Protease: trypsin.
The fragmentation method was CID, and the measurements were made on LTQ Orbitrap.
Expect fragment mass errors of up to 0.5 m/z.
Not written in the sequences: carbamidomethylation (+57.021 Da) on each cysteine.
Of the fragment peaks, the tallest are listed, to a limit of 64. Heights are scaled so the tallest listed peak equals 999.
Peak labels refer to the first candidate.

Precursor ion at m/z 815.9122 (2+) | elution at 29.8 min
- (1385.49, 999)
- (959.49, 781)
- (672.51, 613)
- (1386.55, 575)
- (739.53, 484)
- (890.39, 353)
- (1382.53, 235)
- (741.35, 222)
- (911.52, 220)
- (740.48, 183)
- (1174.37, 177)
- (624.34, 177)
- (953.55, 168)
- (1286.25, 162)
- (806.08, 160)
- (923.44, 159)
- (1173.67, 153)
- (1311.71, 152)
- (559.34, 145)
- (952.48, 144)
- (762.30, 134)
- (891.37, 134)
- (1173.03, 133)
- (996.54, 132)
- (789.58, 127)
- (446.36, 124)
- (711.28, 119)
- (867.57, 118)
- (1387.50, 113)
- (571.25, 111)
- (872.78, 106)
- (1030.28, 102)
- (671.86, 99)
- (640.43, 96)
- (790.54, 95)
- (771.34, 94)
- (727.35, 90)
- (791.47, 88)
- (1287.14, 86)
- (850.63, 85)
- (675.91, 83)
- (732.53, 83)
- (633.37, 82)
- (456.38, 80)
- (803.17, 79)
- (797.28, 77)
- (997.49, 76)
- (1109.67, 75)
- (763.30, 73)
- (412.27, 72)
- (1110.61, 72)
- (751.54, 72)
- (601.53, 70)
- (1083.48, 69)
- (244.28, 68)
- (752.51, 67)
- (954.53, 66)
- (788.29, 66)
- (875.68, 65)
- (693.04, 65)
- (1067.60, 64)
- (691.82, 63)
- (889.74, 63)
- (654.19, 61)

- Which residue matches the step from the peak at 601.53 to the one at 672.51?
  The gap amounts to 70.98; the matching residue is alanine (A) at residue mass 71.04.

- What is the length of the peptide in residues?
  Residue count: 16.

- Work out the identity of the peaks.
  456.38 [b9++], 601.53 [b5], 672.51 [b6], 751.54 [b7-H2O], 911.52 [b9], 959.49 [y10], 1083.48 [b11], 1311.71 [b13]

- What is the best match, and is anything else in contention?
  1) ILKDMAPAAGDEVAVM | 0.99

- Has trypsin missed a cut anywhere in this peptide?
  1, on the C-terminal side of K3.

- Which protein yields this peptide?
  phosphoenolpyruvate--glycerone phosphotransferase (dhaK_1, A0A1F2PKU9, Acetobacterium wieringae), residues 242 to 257.

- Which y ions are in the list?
  y10.

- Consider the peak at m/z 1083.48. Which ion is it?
  m/z 1083.48 is labelled b11, which refers to the first 11 residues (ILKDMAPAAGD), charge 1+.